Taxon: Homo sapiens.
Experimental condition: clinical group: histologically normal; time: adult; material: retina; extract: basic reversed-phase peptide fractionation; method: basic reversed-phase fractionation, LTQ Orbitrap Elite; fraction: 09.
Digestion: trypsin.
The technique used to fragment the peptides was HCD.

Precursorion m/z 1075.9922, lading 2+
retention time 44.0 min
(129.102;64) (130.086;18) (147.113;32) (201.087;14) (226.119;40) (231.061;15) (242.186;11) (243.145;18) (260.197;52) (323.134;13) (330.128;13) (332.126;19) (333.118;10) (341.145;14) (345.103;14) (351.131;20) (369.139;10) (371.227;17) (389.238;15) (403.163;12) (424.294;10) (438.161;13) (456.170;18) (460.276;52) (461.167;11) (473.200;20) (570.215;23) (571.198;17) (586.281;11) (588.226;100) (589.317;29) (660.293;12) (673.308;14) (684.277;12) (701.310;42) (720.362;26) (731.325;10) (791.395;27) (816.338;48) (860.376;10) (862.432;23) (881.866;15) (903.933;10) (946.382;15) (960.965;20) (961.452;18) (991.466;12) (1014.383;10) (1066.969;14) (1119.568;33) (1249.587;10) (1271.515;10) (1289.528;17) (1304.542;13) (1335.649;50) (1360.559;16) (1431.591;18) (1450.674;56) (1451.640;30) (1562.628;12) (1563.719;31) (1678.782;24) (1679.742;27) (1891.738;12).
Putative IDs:
* DDNKDIDSEKEAAMEAEIK, probability 0.99
PTMs: none
Elemental formula: C87H143N23O38S
Bonds covered: 16 of 18
Protein: Transcription elongation regulator 1 (TCERG1, O14776)
Location: 631-649
Neutral mass: 2149.970 Da
Interpreted peaks: b5 588.226, y1-H2O 129.102, y13 1450.674, y4 460.276, y2 260.197, y12 1335.649, b7 816.338, b6 701.310, y10 1119.568, y1 147.113, y5 589.317, y7 791.395, y6 720.362, y15 1678.782, b5-H2O 570.215, y8 862.432, b4 473.200, y17^2+ 960.965, AME internal 332.126, NK internal 243.145, y1-NH3 130.086, b4-NH3 456.170, b5-NH3 571.198, y3-H2O 371.227, b2 231.061, y3 389.238, b16^2+ 881.866, b3 345.103, EA internal 201.087, EAE internal 330.128, EAAM internal 403.163, y9 991.466, b6-NH3 684.277, MEAE internal 461.167, y2-H2O 242.186, y16^2+ 903.933